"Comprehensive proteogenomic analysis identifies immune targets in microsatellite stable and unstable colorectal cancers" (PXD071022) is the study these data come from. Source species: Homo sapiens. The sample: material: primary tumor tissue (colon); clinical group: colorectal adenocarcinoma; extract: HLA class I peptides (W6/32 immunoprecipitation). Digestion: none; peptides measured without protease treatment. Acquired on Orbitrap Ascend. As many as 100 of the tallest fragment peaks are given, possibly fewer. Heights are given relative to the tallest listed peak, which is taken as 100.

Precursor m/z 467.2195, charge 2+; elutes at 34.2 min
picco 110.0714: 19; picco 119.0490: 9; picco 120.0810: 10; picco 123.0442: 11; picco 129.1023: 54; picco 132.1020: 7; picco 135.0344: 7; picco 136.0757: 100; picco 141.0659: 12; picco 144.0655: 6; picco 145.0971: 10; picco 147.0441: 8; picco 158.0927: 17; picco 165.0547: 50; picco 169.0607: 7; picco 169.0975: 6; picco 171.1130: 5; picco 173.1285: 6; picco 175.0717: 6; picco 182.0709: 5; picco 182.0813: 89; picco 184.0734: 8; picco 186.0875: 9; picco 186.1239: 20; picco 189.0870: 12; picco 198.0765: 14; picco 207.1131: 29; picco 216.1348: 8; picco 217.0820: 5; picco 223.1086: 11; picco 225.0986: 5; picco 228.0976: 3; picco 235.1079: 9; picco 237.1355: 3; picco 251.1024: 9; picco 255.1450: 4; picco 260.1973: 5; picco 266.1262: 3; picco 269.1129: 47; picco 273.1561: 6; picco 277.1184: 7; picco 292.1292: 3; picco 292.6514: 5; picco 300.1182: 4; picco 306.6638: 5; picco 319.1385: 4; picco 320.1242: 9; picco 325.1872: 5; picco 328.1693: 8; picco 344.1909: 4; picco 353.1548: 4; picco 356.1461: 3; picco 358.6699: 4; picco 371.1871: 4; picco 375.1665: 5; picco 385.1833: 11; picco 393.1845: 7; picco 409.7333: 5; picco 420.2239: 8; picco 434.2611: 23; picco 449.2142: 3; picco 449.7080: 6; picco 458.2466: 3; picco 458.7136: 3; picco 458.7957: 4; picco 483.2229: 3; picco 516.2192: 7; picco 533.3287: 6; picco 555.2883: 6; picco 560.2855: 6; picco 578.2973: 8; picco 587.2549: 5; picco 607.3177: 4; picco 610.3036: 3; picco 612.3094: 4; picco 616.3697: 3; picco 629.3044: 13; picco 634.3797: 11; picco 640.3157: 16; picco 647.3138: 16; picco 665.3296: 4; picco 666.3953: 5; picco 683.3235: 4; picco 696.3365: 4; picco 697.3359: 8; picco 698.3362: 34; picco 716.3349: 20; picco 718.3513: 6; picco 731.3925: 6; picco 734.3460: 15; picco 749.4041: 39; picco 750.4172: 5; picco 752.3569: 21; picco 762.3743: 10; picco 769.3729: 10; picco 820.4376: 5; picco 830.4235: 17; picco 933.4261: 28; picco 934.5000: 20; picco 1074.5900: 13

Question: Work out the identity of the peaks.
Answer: 182.08 is y1; 269.11 is y2; 356.15 is y3; 186.12 is b2; 273.16 is b3; 420.22 is b4; 578.30 is b6; 665.33 is b7; 752.36 is b8; 251.10 is y2-H2O; 169.10 is b2-NH3; 255.15 is b3-H2O; 560.29 is b6-H2O; 647.31 is b7-H2O; 734.35 is b8-H2O; 933.43 is parent; 292.13 is int SFG; 120.08 is immonium F; 136.08 is immonium Y

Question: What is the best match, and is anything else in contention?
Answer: GKSFGTSSY - 0.99
Likely co-fragmented peptide: NADTVSSKL, charge 2, m/z 467.75; its peaks: 132.10 is y1; 186.09 is b2; 260.20 is y2; 434.26 is y4; 533.33 is y5; 634.38 is y6; 749.40 is y7; 820.44 is y8